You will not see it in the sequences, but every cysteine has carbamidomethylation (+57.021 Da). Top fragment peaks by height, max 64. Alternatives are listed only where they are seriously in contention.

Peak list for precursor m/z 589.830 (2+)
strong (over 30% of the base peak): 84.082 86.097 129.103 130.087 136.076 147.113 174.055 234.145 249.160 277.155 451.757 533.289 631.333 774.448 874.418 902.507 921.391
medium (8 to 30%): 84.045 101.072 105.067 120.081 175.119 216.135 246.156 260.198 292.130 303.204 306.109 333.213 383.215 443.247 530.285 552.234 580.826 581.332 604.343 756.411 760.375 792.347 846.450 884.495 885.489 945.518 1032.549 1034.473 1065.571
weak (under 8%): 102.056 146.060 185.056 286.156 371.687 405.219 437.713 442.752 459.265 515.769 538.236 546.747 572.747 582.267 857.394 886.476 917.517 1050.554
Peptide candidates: {"IYQGIRDVSK": "99%"}
Elemental formula: C52H87N15O16 | Calculated mass: 1177.6455 Da | Explained intensity: 67% | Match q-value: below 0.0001 | Observed mass: 1177.645 Da | Residues whose order the peaks leave open: G4-I5, R6-D7
Labelled peaks: 84.045 (Imm-Q-NH3), 84.082 (Imm-K-NH3), 86.097 (Imm-L/I), 101.072 (Imm-Q), 129.103 (y1-H2O), 130.087 (y1-NH3), 136.076 (Imm-Y), 147.113 (y1), 216.135 (y2-H2O), 234.145 (y2), 249.160 (a2), 277.155 (b2), 292.130 (int YQ), 333.213 (y3), 442.752 (y8-H2O²⁺), 443.247 (y8-NH3²⁺), 451.757 (y8²⁺), 533.289 (y9²⁺), 580.826 (p-H2O²⁺), 581.332 (p-H2O²⁺ 13C), 604.343 (y5), 774.448 (y7), 846.450 (b7), 884.495 (y8-H2O), 885.489 (y8-NH3), 902.507 (y8), 917.517 (a8), 945.518 (b8), 1032.549 (b9), 1065.571 (y9)

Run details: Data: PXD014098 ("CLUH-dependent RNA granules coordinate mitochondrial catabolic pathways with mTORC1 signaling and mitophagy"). Taxonomy: Mus musculus. Conditions of this sample: material: primary hepatocytes; genotype: liver-specific Cluh knockout. Protein cleavage by trypsin. Acquisition: HCD on Q Exactive.